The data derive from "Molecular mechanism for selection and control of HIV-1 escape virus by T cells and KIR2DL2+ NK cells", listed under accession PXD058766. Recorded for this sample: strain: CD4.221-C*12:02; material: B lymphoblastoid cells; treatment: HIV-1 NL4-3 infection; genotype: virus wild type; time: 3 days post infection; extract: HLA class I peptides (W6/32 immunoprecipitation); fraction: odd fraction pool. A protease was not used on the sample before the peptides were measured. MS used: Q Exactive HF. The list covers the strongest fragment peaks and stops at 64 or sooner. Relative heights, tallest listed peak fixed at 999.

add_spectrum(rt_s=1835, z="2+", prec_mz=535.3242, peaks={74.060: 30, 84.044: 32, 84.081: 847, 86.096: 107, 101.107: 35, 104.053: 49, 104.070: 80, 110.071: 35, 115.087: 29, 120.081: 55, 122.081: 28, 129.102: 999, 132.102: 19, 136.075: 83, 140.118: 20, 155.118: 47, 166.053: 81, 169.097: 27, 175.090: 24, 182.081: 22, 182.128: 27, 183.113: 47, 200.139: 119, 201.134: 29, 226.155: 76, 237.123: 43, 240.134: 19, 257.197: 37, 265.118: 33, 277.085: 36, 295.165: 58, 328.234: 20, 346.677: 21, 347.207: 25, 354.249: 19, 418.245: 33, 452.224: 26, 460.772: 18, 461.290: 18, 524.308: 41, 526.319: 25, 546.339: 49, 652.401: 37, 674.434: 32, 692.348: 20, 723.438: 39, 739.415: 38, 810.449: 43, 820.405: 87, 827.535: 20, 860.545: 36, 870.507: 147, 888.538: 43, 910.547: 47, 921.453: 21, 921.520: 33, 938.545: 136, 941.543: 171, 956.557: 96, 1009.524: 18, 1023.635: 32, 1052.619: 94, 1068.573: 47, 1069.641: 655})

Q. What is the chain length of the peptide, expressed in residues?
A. It has 9 residues.

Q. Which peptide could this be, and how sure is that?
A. KAFAKKTYL
Est. probability: 99%

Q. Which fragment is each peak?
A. imm. T at 74.060, imm. K-NH3 at 84.081, imm. L/I at 86.096, a1 at 101.107, imm. F at 120.081, y1 at 132.102, imm. Y at 136.075, b2-H2O at 182.128, b2-NH3 at 183.113, b2 at 200.139, y2 at 295.165, int. AKK at 328.234, b3 at 347.207, b4 at 418.245, b8-H2O 2+ at 460.772, y4 at 524.308, p-H2O 2+ at 526.319, b5 at 546.339, y5 at 652.401, b6 at 674.434, y6 at 723.438, y7 at 870.507, a8 at 910.547, b8-NH3 at 921.520, b8 at 938.545, y8 at 941.543, p at 1069.641

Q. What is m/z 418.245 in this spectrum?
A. The ion at m/z 418.245 is b4, corresponding to the first 4 residues (KAFA), charge 1+.

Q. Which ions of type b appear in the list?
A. b2, b3, b4, b5, b6 and b8.

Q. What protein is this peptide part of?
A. Zinc finger protein 800 (ZNF800, Q2TB10, Homo sapiens), residues 625 to 633.

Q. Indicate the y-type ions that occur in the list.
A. y1, y2, y4, y5, y6, y7 and y8.